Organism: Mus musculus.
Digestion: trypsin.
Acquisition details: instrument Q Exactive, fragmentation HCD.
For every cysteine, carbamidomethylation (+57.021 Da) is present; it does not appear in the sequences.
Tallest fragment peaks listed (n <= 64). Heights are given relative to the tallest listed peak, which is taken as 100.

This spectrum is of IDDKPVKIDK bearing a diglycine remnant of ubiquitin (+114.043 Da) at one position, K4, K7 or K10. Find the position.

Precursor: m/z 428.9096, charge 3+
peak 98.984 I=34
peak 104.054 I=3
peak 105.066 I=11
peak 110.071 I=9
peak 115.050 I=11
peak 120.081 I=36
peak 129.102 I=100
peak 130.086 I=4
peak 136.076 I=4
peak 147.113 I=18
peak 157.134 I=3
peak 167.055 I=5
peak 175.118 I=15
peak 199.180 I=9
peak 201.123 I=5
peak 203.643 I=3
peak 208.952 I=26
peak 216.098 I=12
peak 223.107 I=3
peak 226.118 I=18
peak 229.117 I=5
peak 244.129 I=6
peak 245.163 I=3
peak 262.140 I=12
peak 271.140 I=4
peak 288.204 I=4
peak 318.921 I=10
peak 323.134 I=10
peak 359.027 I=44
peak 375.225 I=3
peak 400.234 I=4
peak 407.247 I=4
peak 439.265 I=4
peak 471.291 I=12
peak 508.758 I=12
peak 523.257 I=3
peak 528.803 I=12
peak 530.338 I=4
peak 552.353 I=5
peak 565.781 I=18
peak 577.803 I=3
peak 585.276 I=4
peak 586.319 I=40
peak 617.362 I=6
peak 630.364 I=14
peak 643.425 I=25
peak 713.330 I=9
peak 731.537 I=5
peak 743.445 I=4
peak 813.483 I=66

A fit to y6++ at 407.247, y4+ at 617.362 and y6+ at 813.483 is obtained with K7 and not with K4. K7 accounts for y1+ at 147.113, y2+ at 262.140 and y3+ at 375.225, which K10 cannot do. Site: K7. Peptide: IDDKPVK[GG]IDK.

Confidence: 99%
Fragment assignments:
y1-H2O+: 129.102
y1-NH3+: 130.086
y1+: 147.113
a2+: 201.123
b2+: 229.117
y2-H2O+: 244.129
y2+: 262.140
y3+: 375.225
y6++: 407.247
int PVK[GG]: 439.265
y7++: 471.291
y8++: 528.803
int PVK[GG]I: 552.353
y9-NH3++: 577.803
y9++: 586.319
y4+: 617.362
y6+: 813.483